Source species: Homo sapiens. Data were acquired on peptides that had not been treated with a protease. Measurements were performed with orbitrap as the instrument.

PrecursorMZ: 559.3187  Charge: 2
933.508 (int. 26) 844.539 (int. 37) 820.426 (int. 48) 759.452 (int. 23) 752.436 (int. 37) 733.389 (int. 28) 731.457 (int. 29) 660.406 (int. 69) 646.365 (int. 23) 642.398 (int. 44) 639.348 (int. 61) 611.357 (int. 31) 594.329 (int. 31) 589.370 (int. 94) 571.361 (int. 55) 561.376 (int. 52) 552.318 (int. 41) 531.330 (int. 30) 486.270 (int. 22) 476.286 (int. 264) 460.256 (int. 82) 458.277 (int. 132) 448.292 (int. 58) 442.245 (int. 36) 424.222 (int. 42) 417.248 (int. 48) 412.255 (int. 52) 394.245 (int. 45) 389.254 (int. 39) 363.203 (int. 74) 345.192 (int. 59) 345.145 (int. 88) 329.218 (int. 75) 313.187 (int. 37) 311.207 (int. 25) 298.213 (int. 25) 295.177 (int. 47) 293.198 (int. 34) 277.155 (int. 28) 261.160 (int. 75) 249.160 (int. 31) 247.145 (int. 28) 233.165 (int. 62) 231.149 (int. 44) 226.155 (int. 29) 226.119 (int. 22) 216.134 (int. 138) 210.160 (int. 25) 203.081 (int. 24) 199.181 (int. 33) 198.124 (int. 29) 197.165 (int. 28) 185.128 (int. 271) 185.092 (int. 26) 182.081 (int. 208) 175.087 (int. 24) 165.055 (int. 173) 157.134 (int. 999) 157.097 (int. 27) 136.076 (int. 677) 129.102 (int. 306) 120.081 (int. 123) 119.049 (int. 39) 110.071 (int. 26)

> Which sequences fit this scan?
AILSKFLYY
Certainty: 99%

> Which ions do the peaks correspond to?
mz,ion
182.081,y1
345.145,y2
733.389,y5
820.426,y6
933.508,y7
185.128,b2
298.213,b3
660.406,b6
642.398,b6-H2O
157.134,a2
198.124,int SK-H2O
216.134,int SK
233.165,int FL-CO
249.160,int LY-CO
261.160,int FL
277.155,int LY
311.207,int LSK-H2O
329.218,int LSK
345.192,int SKF-H2O
363.203,int SKF
389.254,int KFL
424.222,int FLY
476.286,int LSKF
552.318,int KFLY
120.081,imm. F
136.076,imm. Y